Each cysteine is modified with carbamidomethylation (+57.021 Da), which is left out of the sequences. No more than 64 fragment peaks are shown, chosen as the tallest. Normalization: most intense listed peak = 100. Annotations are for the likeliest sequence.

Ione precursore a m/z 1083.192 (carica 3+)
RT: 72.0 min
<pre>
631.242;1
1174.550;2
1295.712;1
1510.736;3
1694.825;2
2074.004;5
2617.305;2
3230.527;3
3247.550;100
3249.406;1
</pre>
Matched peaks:
1510.736: y13
1694.825: y15
2074.004: y19
2617.305: y24
631.242: b6
1174.550: b11
3247.550: precursor
Leading candidate: SFGDSHPSVLFPPGQPSPDNLQAICLHSSR 0.60

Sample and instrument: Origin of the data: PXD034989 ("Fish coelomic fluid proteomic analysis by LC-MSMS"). The digestion used trypsin. Data were collected on timsTOF Pro.